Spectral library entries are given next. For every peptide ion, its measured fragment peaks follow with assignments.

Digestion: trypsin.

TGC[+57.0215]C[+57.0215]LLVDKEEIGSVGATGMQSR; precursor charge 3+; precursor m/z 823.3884
232.077;5
244.124;5
268.119;5
274.114;6
343.189;6
371.124;4
390.205;8 y3+
404.181;8
413.214;5
491.166;5
498.233;5
502.206;5
578.263;36 y5+
588.771;7 b10++
592.217;14 b5+
592.244;6
631.253;4
633.793;5
679.314;37 y6+
680.330;6
688.293;6
696.842;4
703.326;5
705.302;5 b6+
724.336;5
725.318;6
743.354;5
750.353;23 y7+
752.352;7
759.343;8
768.362;6
770.703;5
796.375;5
804.371;19 b7+
807.371;100 y8+
809.026;6
810.368;5
814.867;5
825.079;8
832.896;12 y16++
834.399;4
849.979;4
858.417;6
859.894;5 b16++
860.391;7 b16++ 13C
882.427;13 y17++
895.933;6
906.444;6 y9+
906.474;6
908.445;6
919.403;7 b8+
974.452;4 b19++
994.486;6
996.009;4
996.074;5
1050.492;40 y11+
1305.565;52 b11+
1418.666;19 b12+
1475.668;21 b13+
1544.706;37 b14-H2O+
1561.714;49
1644.776;66 b15-NH3+
1877.950;13
2450.168;39
Match confidence: 99%

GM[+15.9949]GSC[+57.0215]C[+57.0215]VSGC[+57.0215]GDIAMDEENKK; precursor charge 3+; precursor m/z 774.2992
275.073;1
445.144;1 b5-CH4SO+
447.202;1 y7++
510.143;1
539.263;1 y9++
625.284;2 y11++
669.169;3 b6+
671.165;1
704.244;2 b7-CH4SO+
706.955;3
733.815;2 y13++
734.311;3 y13++ 13C
741.622;2
752.963;7 prec-CH4SO+++
754.303;1
754.367;1
762.357;3 y6+
768.243;3 b7+
768.953;1
780.402;2
780.722;1
855.269;1 b8+
893.401;2 y7+
894.405;3 y7+ 13C
906.881;2 y16++
964.432;6 y8+
987.901;3
1031.412;1
1061.417;1
1549.590;16
1553.653;19 y14+
1652.712;4 y15+
1972.784;7 y17+
2116.837;17 y19+
2256.873;8
2262.851;1
2303.872;6
2320.879;100 prec+
Match confidence: 99%

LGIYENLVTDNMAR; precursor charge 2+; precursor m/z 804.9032
209.990;4
241.130;6
246.149;8
265.115;5
284.191;11 b3+
292.123;7
363.161;8
391.230;4
413.174;4
420.222;4
427.282;5
447.244;5
450.219;5
488.261;4
491.234;14 y4+
498.329;7
501.298;4
509.211;5
520.236;7 int. IYEN
571.310;6
576.291;17 b5+
582.291;4
588.363;5
601.338;8
602.327;9
606.261;9 y5+
619.306;4
633.317;10
644.300;6
645.320;8
661.788;8
663.308;12 y11++
665.829;6
673.312;26 b6-NH3+
685.357;8
690.329;7
704.351;11
707.308;70 y6+
719.846;7 y12++
730.377;6
758.391;5
786.395;7 b7-NH3+
809.373;6
886.467;4
902.494;18 b8+
914.390;5
919.467;15 y8+
945.513;7
985.421;5
1026.461;4
1028.467;4
1033.504;32 y9+
1162.551;6 y10+
1164.548;4
1243.700;34
1325.607;23 y11+
1392.669;9
1434.761;8
1572.753;9
1589.689;7
1591.774;15
1606.869;28
1608.798;100 prec+
1609.860;18
Match confidence: 99%